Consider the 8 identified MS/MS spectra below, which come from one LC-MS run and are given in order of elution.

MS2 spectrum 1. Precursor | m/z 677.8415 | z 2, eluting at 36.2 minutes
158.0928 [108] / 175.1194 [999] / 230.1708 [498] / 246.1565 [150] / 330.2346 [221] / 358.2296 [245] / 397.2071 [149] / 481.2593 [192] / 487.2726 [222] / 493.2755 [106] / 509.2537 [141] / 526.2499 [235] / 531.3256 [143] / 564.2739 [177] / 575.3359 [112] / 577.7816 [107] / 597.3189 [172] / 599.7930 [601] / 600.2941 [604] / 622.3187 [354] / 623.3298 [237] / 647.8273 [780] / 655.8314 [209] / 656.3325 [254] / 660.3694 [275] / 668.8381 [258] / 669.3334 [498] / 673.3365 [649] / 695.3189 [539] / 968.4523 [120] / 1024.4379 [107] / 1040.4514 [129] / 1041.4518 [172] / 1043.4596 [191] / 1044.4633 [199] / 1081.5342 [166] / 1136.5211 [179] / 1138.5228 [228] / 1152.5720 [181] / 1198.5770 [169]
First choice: [TMT6plex]-QEADEATLAR + a sodium ion in place of a proton (+21.982 Da) (site open)
P(correct): 90%
Fragment matches: y1-NH3 158.0928, y1 175.1194, cleaved tag 230.1708, y2 246.1565, a1 330.2346, b1 358.2296, b2 487.2726, y5 531.3256, y6 660.3694, prec-H2O 2+ 668.8381, prec-NH3 2+ 669.3334, b4 695.3189

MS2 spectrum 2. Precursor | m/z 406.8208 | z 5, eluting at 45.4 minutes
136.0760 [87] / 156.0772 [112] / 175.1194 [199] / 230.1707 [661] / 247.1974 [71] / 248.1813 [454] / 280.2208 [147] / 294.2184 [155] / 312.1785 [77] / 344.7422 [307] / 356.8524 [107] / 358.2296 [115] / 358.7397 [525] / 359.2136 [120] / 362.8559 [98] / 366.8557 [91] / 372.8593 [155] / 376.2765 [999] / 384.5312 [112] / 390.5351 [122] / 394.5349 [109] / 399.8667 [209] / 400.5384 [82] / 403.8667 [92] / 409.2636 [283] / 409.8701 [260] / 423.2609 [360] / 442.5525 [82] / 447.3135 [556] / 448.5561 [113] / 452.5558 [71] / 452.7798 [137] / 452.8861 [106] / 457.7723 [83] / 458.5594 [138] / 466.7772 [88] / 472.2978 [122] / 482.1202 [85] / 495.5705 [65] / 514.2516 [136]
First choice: [TMT6plex]-K[TMT6plex]EESAGEEQVAK[TMT6plex] with a calcium ion in place of two protons (+37.947 Da); the site is not settled
P(correct): 90%
Fragment matches: cleaved tag 230.1707, b1 2+ 294.2184, b2 2+ 358.7397, y1 376.2765, b3 2+ 423.2609, y2 447.3135, b4-H2O 2+ 457.7723, b4 2+ 466.7772, int(GEE[Cation:Ca]Q) 482.1202, y7 2+ 514.2516

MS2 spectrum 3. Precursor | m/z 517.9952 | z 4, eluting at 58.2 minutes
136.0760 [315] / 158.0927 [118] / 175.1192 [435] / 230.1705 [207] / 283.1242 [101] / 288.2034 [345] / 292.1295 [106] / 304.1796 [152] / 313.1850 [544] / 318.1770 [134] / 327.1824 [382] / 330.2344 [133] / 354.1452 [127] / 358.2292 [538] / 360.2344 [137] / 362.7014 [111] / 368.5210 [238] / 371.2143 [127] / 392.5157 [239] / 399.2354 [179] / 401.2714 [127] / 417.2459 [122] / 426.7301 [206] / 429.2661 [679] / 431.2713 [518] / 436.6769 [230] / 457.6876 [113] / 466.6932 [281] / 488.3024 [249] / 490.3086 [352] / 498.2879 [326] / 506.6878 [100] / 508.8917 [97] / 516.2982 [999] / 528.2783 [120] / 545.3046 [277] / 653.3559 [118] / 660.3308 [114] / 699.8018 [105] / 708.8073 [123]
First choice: [TMT6plex]-QASHAQLGDAYDQEIR + a calcium ion in place of two protons (+37.947 Da) (site open)
P(correct): 90%
Fragment matches: immonium Y 136.0760, y1-NH3 158.0927, y1 175.1192, cleaved tag 230.1705, y2 288.2034, int(AQL) 313.1850, b4-H2O 2+ 318.1770, b4 2+ 327.1824, a1 330.2344, b1 358.2292, b5 2+ 362.7014, y3-H2O 399.2354, a2 401.2714, y3 417.2459, b6 2+ 426.7301, b2 429.2661, y7-H2O 2+ 457.6876, y7 2+ 466.6932, a3 488.3024, b3-H2O 498.2879, b3 516.2982, y4-NH3 528.2783, y4 545.3046, b4 653.3559, y12-H2O 2+ 699.8018, y12 2+ 708.8073

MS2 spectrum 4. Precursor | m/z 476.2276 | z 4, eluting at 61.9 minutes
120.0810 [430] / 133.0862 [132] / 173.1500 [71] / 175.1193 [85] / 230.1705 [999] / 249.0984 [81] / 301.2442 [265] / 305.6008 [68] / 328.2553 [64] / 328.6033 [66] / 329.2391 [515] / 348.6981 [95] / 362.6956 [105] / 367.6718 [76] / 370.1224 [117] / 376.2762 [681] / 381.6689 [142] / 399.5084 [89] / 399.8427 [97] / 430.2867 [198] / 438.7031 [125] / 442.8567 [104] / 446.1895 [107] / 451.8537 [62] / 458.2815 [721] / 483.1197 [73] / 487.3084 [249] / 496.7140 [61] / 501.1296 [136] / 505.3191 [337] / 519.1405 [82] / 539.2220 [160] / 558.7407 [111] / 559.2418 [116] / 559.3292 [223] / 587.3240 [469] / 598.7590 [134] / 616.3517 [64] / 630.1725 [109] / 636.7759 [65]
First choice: [TMT6plex]-VEEHEETFEEK[TMT6plex] and a calcium ion in place of two protons (+37.947 Da), position not fixed by the fragments
P(correct): 90%
Fragment matches: immonium F 120.0810, cleaved tag 230.1705, a1 301.2442, b1 329.2391, b4 2+ 362.6956, y1 376.2762, a2 430.2867, b5 2+ 446.1895, b2 458.2815, y2-H2O 487.3084, y2 505.3191, a3 559.3292, b3 587.3240, y3-H2O 616.3517

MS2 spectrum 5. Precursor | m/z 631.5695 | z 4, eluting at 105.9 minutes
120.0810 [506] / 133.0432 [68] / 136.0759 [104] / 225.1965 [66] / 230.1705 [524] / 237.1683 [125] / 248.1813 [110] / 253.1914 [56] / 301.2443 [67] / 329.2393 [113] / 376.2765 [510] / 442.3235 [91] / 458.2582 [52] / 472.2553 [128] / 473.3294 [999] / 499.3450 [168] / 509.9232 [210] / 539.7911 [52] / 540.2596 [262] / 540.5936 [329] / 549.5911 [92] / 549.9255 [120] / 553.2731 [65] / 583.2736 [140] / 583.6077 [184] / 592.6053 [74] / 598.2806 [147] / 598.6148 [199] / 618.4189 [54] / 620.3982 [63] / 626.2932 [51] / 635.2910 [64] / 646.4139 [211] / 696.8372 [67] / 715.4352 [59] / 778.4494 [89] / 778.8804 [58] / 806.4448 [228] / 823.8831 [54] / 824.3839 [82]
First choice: [TMT6plex]-VLGFC[Carbamidomethyl]HYYLPEEQFPK[TMT6plex], carrying a calcium ion in place of two protons (+37.947 Da) at an undetermined site
P(correct): 90%
Fragment matches: immonium F 120.0810, immonium C(cam) 133.0432, immonium Y 136.0759, cleaved tag 230.1705, y2 2+ 237.1683, a1 301.2443, b1 329.2393, y1 376.2765, b2 442.3235, b6 2+ 472.2553, y2 473.3294, b3 499.3450, a4 618.4189, y3 620.3982, b4 646.4139, a5 778.4494, b5 806.4448, b11 2+ 823.8831, b11 2+ M+1 824.3839

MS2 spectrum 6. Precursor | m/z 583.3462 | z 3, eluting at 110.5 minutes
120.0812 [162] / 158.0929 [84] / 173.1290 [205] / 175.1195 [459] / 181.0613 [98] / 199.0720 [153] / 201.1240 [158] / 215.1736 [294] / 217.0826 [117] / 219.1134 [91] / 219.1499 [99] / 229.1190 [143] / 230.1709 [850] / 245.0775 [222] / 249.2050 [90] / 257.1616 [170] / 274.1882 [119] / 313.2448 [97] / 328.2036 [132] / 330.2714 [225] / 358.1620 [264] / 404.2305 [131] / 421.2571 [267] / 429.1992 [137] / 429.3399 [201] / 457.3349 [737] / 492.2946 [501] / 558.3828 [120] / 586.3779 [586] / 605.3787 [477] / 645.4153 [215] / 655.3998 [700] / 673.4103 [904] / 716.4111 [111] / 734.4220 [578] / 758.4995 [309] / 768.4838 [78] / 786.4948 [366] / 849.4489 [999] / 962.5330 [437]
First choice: K[TMT6plex]VESLLDELAFVR
P(correct): 90%
Other candidates: [TMT6plex]-KVESLLDELAFVR (prob. 10%)
The doubt is over which residue is modified.
Mods: a TMT 6/10/11-plex tag on K1 | Order not fixed by the main ion series: K1-V2
Fragment matches, taking the likeliest candidate: immonium F 120.0812, y1-NH3 158.0929, int(SL-CO) 173.1290, y1 175.1195, int(ES-H2O) 199.0720, int(SL) 201.1240, int(ES) 217.0826, int(AF) 219.1134, int(VE) 229.1190, cleaved tag 230.1709, int(DE) 245.0775, y2-NH3 257.1616, y2 274.1882, b4-H2O 2+ 328.2036, a1 330.2714, int(LDE) 358.1620, y3-NH3 404.2305, y3 421.2571, int(DELA) 429.1992, a2 429.3399, b2 457.3349, y4 492.2946, a3 558.3828, b3 586.3779, y5 605.3787, a4 645.4153, b4-H2O 655.3998, b4 673.4103, y6-H2O 716.4111, y6 734.4220, a5 758.4995, b5-H2O 768.4838, b5 786.4948, y7 849.4489, y8 962.5330

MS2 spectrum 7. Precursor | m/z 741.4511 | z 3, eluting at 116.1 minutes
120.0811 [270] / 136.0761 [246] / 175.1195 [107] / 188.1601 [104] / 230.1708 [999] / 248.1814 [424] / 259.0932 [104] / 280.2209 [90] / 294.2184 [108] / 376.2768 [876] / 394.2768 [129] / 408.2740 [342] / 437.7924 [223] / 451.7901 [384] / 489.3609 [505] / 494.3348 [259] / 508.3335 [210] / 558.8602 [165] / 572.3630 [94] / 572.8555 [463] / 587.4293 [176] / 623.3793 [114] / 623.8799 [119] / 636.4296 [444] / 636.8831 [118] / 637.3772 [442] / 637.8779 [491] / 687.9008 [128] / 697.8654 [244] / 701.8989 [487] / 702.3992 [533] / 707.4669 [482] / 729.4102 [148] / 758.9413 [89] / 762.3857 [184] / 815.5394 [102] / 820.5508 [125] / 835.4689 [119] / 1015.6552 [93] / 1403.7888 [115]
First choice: [TMT6plex]-K[TMT6plex]VESLQ[Deamidated]EEIAFLK[TMT6plex]
P(correct): 98%
Mods: a TMT 6/10/11-plex tag on the N-terminus, a TMT 6/10/11-plex tag on K1, deamidation on Q6 and a TMT 6/10/11-plex tag on K13 | Order not fixed by the main ion series: V2-E3
Fragment matches: immonium F 120.0811, cleaved tag 230.1708, int(Q[Deamidated]E) 259.0932, b1 2+ 294.2184, y1 376.2768, b3 2+ 408.2740, b4 2+ 451.7901, y2 489.3609, b5 2+ 508.3335, b6 2+ 572.8555, b1 587.4293, y3 636.4296, b7 2+ 637.3772, b7 2+ M+1 637.8779, b8 2+ 701.8989, b8 2+ M+1 702.3992, y4 707.4669, b3 815.5394, y5 820.5508, b5 1015.6552

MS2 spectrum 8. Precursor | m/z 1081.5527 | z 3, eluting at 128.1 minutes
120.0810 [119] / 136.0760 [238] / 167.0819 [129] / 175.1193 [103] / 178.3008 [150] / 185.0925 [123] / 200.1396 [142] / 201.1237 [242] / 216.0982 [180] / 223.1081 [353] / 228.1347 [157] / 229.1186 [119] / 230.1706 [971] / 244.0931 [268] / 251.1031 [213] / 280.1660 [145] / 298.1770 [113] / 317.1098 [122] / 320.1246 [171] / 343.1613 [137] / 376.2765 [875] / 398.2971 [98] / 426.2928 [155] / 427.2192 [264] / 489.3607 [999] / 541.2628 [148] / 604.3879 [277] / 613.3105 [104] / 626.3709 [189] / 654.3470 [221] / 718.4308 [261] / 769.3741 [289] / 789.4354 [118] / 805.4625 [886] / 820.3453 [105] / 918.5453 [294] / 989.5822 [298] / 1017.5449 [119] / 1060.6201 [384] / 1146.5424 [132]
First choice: SYSSSSGSLMPSLENLDLSQVAAISNDLK[TMT6plex]
P(correct): 90%
Mods: a TMT 6/10/11-plex tag on K29 | Order not fixed by the main ion series: S1-Y2, S3-V21
Fragment matches: immonium Y 136.0760, int(PS-H2O) 167.0819, int(PS) 185.0925, int(NL-CO) 200.1396, int(SL) 201.1237, int(SQ) 216.0982, a2 223.1081, int(NL) 228.1347, int(LD) 229.1186, cleaved tag 230.1706, int(EN) 244.0931, b2 251.1031, int(PSL-H2O) 280.1660, int(PSL) 298.1770, int(SND) 317.1098, b3-H2O 320.1246, int(NLD) 343.1613, y1 376.2765, int(PSLE) 427.2192, y2 489.3607, int(PSLEN) 541.2628, y3 604.3879, int(PSLENL) 654.3470, y4 718.4308, y5 805.4625, y6 918.5453, y7 989.5822, y8 1060.6201

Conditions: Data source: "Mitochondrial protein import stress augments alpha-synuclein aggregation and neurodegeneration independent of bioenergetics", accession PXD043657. The material is from Mus musculus. Mouse model of Parkinson disease expressing A53T alpha-synuclein was compared with the same model carrying a mild mitochondrial protein import clogger (Ant1 mutant). Detergent-insoluble fractions of spinal cord were analysed by TMT proteomics to find co-aggregating mitochondrial proteins. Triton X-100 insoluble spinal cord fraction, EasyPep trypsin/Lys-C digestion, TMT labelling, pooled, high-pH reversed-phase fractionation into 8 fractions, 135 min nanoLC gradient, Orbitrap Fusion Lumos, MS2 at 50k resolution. Experimental condition: material: spinal cord, Triton X-100 insoluble fraction; extract: 0.5% Triton X-100 insoluble fraction. The peptides come from proteins digested with trypsin. Mass spectrometer used: Orbitrap Fusion Lumos.